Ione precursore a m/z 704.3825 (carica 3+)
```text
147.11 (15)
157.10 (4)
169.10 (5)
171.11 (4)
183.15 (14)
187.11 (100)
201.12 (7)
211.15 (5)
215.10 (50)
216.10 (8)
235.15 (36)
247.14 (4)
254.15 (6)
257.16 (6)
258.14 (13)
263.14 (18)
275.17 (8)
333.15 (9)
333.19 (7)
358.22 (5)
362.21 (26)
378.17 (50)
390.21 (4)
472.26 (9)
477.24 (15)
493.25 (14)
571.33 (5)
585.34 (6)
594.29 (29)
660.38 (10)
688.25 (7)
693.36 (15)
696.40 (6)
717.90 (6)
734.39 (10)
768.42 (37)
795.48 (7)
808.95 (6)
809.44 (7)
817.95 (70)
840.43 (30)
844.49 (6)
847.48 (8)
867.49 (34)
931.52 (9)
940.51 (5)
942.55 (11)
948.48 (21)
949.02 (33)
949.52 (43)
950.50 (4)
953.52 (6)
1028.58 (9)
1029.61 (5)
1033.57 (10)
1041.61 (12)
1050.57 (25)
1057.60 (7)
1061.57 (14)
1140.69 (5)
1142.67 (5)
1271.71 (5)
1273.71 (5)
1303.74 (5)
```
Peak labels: 147.11 (y1) | 183.15 (internal-IP-CO) | 187.11 (a2) | 201.12 (internal-VT) | 211.15 (internal-IP) | 215.10 (b2) | 216.10 (internal-SQ) | 235.15 (internal-VY-CO) | 247.14 (internal-FV) | 257.16 (y2-H2O) | 258.14 (y2-NH3) | 263.14 (internal-VY) | 275.17 (y2) | 358.22 (internal-PIF) | 362.21 (y3) | 378.17 (b3) | 472.26 (internal-VTDR) | 477.24 (b4) | 493.25 (y4) | 594.29 (y5) | 660.38 (y11²⁺) | 693.36 (y6) | 717.90 (y12²⁺) | 768.42 (y13²⁺) | 808.95 (y14-H2O²⁺) | 809.44 (y14-NH3²⁺) | 817.95 (y14²⁺) | 840.43 (y7) | 867.49 (y15²⁺) | 940.51 (y16-NH3²⁺) | 948.48 (b8) | 949.02 (y16²⁺) | 949.52 (y16²⁺ M+1) | 953.52 (y8) | 1033.57 (a9) | 1050.57 (y9) | 1061.57 (b9) | 1271.71 (b11)
Interpretation: DVYVVTDRIPIFVTMSQK
ID confidence: confident
Chemical formula: C96H155N23O28S | Monoisotopic mass: 2110.1133 Da | Intensity explained: 83% | Cleavages seen: 16 of 17 | Protein's organism: Equus caballus | Measured neutral mass: 2110.126 Da | Residues the ladder does not order: D1-V2

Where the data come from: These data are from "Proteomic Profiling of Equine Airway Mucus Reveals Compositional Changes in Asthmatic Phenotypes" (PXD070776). The biological source of the sample is Equus caballus. Recorded for this sample: material: airway mucus from bronchoalveolar lavage fluid; extract: Alcian Blue precipitated mucus pellet, FASP tryptic digest. enzyme=trypsin. Data were collected with HCD fragmentation on Q Exactive HF.